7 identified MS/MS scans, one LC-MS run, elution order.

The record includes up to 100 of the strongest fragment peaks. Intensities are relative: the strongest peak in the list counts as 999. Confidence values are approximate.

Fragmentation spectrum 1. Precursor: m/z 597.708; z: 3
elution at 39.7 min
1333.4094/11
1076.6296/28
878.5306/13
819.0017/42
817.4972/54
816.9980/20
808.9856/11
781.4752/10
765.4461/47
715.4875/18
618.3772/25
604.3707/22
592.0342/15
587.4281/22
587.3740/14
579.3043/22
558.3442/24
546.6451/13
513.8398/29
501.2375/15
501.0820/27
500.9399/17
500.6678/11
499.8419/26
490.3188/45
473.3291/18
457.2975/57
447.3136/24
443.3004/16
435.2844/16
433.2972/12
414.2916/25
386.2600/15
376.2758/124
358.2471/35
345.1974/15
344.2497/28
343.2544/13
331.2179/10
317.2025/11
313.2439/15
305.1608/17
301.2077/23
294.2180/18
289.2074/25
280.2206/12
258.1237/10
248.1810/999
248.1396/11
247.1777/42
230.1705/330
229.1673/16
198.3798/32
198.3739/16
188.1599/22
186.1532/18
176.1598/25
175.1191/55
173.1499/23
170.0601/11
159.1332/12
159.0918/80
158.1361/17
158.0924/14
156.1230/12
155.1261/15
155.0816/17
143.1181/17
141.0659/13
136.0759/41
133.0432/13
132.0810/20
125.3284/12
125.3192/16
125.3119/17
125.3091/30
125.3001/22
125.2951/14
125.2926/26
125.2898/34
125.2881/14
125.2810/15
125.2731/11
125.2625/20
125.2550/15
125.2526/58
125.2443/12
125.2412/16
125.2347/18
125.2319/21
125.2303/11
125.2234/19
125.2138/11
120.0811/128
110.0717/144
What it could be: {"[TMT6plex]-K[TMT6plex]QPTIFQNK[TMT6plex]": 0.99}
What each peak is: 120.0811 -> immonium F, 230.1705 -> tag ion, 294.2180 -> b1^2, 358.2471 -> b2^2, 376.2758 -> y1, 457.2975 -> b4^2, 490.3188 -> y2, 513.8398 -> b5^2, 587.3740 -> b6^2, 587.4281 -> b1, 592.0342 -> precursor-NH3^3, 618.3772 -> y3, 715.4875 -> b2, 765.4461 -> y4, 878.5306 -> y5, 1076.6296 -> y7

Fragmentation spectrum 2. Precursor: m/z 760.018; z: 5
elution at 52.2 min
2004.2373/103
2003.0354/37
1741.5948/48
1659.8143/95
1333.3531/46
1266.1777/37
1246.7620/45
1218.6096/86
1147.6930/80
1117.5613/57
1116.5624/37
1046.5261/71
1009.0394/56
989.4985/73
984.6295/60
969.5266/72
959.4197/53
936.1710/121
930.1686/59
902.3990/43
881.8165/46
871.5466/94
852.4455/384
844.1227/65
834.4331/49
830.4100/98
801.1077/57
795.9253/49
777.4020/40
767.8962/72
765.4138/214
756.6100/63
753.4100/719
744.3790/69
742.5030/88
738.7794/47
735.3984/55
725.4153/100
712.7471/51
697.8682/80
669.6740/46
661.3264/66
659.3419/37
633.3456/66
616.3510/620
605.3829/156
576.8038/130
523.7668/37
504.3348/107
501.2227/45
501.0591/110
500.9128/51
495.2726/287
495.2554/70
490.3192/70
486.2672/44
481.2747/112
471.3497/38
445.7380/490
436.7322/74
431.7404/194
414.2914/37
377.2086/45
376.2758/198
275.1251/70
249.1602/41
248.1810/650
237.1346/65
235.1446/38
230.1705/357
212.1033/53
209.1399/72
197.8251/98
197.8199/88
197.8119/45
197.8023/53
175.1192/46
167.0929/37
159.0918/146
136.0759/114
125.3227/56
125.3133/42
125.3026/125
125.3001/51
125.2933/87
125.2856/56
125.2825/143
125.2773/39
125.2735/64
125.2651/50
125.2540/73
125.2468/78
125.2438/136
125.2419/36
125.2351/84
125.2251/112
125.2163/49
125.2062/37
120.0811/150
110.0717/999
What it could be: {"[TMT6plex]-ALSDHHVYLEGTLLK[TMT6plex]PNMVTAGHSC[Carbamidomethyl]TQK[TMT6plex] selected as M+1": 0.90}
What each peak is: 110.0717 -> immonium H, 136.0759 -> immonium Y, 209.1399 -> internal-HV-CO, 212.1033 -> internal-PN, 230.1705 -> tag ion, 237.1346 -> internal-HV, 275.1251 -> internal-HH, 376.2758 -> y1, 377.2086 -> b5^2, 414.2914 -> b2, 436.7322 -> b6-H2O^2, 445.7380 -> b6^2, 471.3497 -> internal-LK[TMT6plex], 486.2672 -> b7-H2O^2, 495.2554 -> y6^2, 495.2726 -> b7^2, 504.3348 -> y2, 523.7668 -> y7^2, 576.8038 -> b8^2, 605.3829 -> y3, 616.3510 -> b4, 633.3456 -> b9^2, 659.3419 -> y10^2, 697.8682 -> b10^2, 712.7471 -> b15^3, 725.4153 -> a5, 735.3984 -> b5-H2O, 753.4100 -> b5, 765.4138 -> y4, 767.8962 -> b12-H2O^2, 801.1077 -> y18^3, 830.4100 -> y13^2, 834.4331 -> y5-H2O, 844.1227 -> y19^3, 852.4455 -> y5, 881.8165 -> y20^3, 989.4985 -> y6, 1009.0394 -> y14^2, 1046.5261 -> y7, 1117.5613 -> y8, 1218.6096 -> y9, 1659.8143 -> y13

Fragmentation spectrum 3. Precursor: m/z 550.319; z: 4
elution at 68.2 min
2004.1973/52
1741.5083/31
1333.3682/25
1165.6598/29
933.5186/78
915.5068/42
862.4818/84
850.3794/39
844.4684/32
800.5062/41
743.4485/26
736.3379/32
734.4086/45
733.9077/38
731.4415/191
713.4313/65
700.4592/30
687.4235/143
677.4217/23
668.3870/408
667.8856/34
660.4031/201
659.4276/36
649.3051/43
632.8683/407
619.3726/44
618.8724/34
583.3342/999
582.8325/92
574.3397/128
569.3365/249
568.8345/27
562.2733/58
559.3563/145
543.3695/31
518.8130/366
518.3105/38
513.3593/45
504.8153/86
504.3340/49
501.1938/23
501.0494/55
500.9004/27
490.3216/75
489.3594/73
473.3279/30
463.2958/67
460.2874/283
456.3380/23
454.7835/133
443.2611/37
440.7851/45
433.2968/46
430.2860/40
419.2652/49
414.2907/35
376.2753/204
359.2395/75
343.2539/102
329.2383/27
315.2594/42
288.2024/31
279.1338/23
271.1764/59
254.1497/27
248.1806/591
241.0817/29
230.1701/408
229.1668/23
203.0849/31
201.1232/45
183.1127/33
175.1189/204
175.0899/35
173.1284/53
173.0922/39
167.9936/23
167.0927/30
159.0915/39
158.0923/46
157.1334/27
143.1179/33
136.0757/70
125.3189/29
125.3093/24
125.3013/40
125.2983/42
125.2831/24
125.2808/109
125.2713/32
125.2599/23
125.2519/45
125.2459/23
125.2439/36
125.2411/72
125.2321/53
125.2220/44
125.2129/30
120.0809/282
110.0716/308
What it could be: {"[TMT6plex]-K[TMT6plex]YSAQEVAMATVTALR selected as M+1": 0.99}
What each peak is: 136.0757 -> immonium Y, 158.0923 -> y1-NH3, 173.0922 -> internal-AT, 173.1284 -> internal-TV-CO, 175.0899 -> internal-AM-CO, 175.1189 -> y1, 183.1127 -> internal-TV-H2O, 201.1232 -> internal-TV, 203.0849 -> internal-AM, 230.1701 -> tag ion, 271.1764 -> y2-NH3, 288.2024 -> y2, 359.2395 -> y3, 419.2652 -> b3^2, 443.2611 -> y4-NH3, 454.7835 -> b4^2, 460.2874 -> y4, 518.8130 -> b5^2, 559.3563 -> y5, 583.3342 -> b6^2, 632.8683 -> b7^2, 660.4031 -> y6, 668.3870 -> b8^2, 713.4313 -> y7-H2O, 731.4415 -> y7, 733.9077 -> b9^2, 734.4086 -> b9^2 13C, 844.4684 -> y8-H2O, 862.4818 -> y8, 915.5068 -> y9-H2O, 933.5186 -> y9, 1165.6598 -> b6

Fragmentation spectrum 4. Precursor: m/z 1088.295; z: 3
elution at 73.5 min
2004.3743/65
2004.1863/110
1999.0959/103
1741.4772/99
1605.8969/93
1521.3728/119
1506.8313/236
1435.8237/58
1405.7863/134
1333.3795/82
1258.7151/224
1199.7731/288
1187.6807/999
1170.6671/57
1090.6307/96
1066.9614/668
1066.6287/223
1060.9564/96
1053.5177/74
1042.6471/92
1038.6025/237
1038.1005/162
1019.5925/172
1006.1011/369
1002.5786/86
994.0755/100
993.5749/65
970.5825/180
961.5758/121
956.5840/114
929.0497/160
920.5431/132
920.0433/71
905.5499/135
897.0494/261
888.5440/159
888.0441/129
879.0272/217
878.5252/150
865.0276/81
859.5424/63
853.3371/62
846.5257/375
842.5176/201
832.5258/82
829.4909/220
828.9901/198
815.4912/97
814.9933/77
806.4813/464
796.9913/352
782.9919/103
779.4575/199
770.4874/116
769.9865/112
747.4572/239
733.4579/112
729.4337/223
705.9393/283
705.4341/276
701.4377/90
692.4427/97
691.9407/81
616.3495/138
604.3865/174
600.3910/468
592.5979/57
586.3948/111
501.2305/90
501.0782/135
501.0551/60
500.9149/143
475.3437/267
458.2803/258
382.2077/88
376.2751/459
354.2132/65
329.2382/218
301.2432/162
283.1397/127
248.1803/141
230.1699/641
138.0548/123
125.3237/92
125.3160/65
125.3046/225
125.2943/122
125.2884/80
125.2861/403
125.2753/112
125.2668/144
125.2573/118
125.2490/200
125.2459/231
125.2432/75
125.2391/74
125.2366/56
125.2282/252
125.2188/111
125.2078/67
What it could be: {"[TMT6plex]-VETGILK[TMT6plex]PNM[Oxidation]VVTFAPANVTTEVK[TMT6plex] selected as M+1": 0.99}
What each peak is: 230.1699 -> tag ion, 283.1397 -> internal-PAN, 301.2432 -> a1, 329.2382 -> b1, 376.2751 -> y1, 382.2077 -> internal-PANV, 458.2803 -> b2, 475.3437 -> y2, 600.3910 -> b7^2, 604.3865 -> y3, 616.3495 -> b4, 701.4377 -> a5, 705.4341 -> y4, 705.9393 -> b9^2, 729.4337 -> b5, 779.4575 -> b10^2, 806.4813 -> y5, 828.9901 -> b11^2, 829.4909 -> b11^2 13C, 842.5176 -> b6, 878.5252 -> b12^2, 879.0272 -> b12^2 13C, 905.5499 -> y6, 920.0433 -> b13-H2O^2, 920.5431 -> b13-NH3^2, 929.0497 -> b13^2, 993.5749 -> b14-H2O^2, 994.0755 -> b14-NH3^2, 1002.5786 -> b14^2, 1019.5925 -> y7, 1038.1005 -> b15^2, 1038.6025 -> b15^2 13C, 1066.6287 -> precursor-CH4SO^3, 1066.9614 -> precursor-CH4SO^3 13C, 1090.6307 -> y8, 1187.6807 -> y9, 1199.7731 -> b7, 1258.7151 -> y10, 1405.7863 -> y11, 1506.8313 -> y12, 1605.8969 -> y13, 1999.0959 -> y17-CH4SO

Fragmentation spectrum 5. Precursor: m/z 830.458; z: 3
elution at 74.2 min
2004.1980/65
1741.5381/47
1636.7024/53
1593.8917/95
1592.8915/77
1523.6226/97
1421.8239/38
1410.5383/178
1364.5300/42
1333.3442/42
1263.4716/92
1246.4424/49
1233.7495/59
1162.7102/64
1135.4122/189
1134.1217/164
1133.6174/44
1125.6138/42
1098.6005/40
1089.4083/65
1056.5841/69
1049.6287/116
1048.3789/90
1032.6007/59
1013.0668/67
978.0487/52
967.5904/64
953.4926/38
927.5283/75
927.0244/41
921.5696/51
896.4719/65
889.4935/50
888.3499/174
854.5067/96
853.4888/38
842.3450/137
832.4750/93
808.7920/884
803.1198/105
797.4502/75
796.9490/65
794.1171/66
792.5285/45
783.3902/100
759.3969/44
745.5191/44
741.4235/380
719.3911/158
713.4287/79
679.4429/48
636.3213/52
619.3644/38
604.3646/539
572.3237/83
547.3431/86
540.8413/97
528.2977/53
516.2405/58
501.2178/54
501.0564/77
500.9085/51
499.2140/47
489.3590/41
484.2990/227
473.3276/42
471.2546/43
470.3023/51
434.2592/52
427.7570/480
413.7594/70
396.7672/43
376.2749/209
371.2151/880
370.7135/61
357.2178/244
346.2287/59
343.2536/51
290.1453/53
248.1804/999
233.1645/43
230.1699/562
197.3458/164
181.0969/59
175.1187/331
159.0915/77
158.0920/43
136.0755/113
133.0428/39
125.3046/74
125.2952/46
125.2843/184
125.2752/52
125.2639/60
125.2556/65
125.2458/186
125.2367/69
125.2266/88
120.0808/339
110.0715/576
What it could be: {"[TMT6plex]-M[Oxidation]SATFIGNSTAIQEIFK[TMT6plex]R selected as M+1": 0.90}
What each peak is: 120.0808 -> immonium F, 158.0920 -> y1-NH3, 175.1187 -> y1, 230.1699 -> tag ion, 396.7672 -> y4^2, 572.3237 -> b4-CH4SO, 636.3213 -> b4, 679.4429 -> y3, 719.3911 -> b5-CH4SO, 783.3902 -> b5, 792.5285 -> y4, 796.9490 -> y12^2, 797.4502 -> y12^2 13C, 808.7920 -> precursor-CH4SO^3, 832.4750 -> b6-CH4SO, 853.4888 -> y13^2, 889.4935 -> b7-CH4SO, 896.4719 -> b6, 921.5696 -> y5, 927.0244 -> y14^2, 927.5283 -> y14^2 13C, 953.4926 -> b7, 1013.0668 -> y16^2, 1032.6007 -> y6-NH3, 1049.6287 -> y6, 1056.5841 -> y17^2, 1162.7102 -> y7, 1233.7495 -> y8, 1421.8239 -> y10, 1592.8915 -> y12, 1593.8917 -> y12 13C

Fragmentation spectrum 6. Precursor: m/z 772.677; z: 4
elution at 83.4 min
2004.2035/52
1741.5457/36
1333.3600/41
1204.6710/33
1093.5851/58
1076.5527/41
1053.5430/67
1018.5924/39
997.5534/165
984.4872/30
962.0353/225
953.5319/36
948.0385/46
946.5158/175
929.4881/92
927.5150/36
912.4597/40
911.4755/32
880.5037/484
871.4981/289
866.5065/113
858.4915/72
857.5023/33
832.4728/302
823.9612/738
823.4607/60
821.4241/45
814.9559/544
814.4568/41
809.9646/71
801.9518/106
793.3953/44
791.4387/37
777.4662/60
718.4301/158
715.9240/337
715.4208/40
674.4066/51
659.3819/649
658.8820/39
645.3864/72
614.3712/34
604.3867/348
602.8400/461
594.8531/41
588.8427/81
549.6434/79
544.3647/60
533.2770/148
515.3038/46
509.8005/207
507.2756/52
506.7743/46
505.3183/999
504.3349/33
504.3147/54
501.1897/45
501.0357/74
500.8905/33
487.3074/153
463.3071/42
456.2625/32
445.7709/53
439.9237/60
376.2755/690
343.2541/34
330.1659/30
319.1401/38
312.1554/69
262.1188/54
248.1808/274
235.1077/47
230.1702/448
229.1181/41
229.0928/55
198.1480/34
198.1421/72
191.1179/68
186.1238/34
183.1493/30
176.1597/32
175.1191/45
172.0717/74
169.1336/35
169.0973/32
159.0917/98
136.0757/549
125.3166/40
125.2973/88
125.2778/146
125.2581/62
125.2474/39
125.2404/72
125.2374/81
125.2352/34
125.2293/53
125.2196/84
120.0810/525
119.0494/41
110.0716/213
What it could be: {"[TMT6plex]-STDK[TMT6plex]QWLIDTLYAFNGGNVEK[TMT6plex] selected as M+1": 0.99}
What each peak is: 120.0810 -> immonium F, 136.0757 -> immonium Y, 159.0917 -> immonium W, 172.0717 -> internal-NG, 229.0928 -> internal-NGG, 229.1181 -> internal-ID, 230.1702 -> tag ion, 235.1077 -> internal-YA, 262.1188 -> internal-FN, 312.1554 -> internal-IDT-H2O, 319.1401 -> internal-FNG, 330.1659 -> internal-IDT, 376.2755 -> y1, 445.7709 -> b4^2, 487.3074 -> y2-H2O, 505.3183 -> y2, 509.8005 -> b5^2, 533.2770 -> b3, 602.8400 -> b6^2, 604.3867 -> y3, 659.3819 -> b7^2, 715.9240 -> b8^2, 718.4301 -> y4, 814.4568 -> y6-H2O, 814.9559 -> b10-H2O^2, 823.9612 -> b10^2, 832.4728 -> y6, 871.4981 -> b11-H2O^2, 880.5037 -> b11^2, 929.4881 -> y7-NH3, 946.5158 -> y7, 962.0353 -> b12^2, 997.5534 -> b13^2, 1018.5924 -> b5, 1076.5527 -> y8-NH3, 1093.5851 -> y8, 1204.6710 -> b6

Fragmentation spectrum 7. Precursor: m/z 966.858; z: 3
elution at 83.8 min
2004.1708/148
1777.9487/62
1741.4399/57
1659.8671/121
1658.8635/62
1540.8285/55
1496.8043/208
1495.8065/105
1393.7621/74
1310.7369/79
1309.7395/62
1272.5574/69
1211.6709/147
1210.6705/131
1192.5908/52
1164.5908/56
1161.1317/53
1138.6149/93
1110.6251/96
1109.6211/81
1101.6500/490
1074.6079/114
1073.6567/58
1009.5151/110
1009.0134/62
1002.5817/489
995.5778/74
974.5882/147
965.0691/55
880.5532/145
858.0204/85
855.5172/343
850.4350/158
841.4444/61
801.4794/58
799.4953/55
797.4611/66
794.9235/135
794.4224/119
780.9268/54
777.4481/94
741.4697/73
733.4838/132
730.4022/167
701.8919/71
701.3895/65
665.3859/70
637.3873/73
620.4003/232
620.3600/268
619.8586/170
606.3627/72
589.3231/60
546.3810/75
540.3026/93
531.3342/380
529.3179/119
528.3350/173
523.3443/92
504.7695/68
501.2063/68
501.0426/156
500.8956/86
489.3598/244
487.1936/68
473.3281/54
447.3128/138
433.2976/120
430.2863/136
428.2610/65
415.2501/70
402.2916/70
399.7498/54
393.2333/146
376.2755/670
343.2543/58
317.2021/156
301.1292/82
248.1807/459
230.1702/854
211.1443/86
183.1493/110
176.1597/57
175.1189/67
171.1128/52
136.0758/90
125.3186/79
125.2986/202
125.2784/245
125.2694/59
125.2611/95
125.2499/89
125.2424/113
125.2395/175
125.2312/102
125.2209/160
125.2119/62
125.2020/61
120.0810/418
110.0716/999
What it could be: {"[TMT6plex]-SITPLGGFVHYGEVTNDFLMLK[TMT6plex] selected as M+2": 0.98}
What each peak is: 110.0716 -> immonium H, 120.0810 -> immonium F, 136.0758 -> immonium Y, 171.1128 -> internal-LG, 183.1493 -> internal-PL-CO, 211.1443 -> internal-PL, 230.1702 -> tag ion, 301.1292 -> internal-HY, 317.2021 -> b1, 376.2755 -> y1, 402.2916 -> a2, 430.2863 -> b2, 487.1936 -> internal-HYGE, 489.3598 -> y2, 531.3342 -> b3, 619.8586 -> b10^2, 620.3600 -> b10^2 13C, 620.4003 -> y3, 701.3895 -> b11^2, 701.8919 -> b11^2 13C, 733.4838 -> y4, 741.4697 -> b5, 794.4224 -> b13^2, 794.9235 -> b13^2 13C, 855.5172 -> b7, 880.5532 -> y5, 974.5882 -> a8, 995.5778 -> y6, 1002.5817 -> b8, 1009.0134 -> b17^2, 1009.5151 -> b17^2 13C, 1073.6567 -> a9, 1101.6500 -> b9, 1109.6211 -> y7, 1110.6251 -> y7 13C, 1210.6705 -> y8, 1211.6709 -> y8 13C, 1309.7395 -> y9, 1310.7369 -> y9 13C, 1495.8065 -> y11, 1496.8043 -> y11 13C, 1658.8635 -> y12, 1659.8671 -> y12 13C

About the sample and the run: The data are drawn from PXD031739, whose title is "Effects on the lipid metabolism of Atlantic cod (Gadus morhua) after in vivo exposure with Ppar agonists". The origin of the sample is Gadus morhua. Liver lysed in urea, trypsin digested, TMT 10-plex labelled, high-pH reversed-phase fractionated into 8 fractions, 2-hour nano-LC gradient, Q Exactive HF. Experimental condition: material: liver. The protease here was trypsin. Peptides were fragmented with HCD.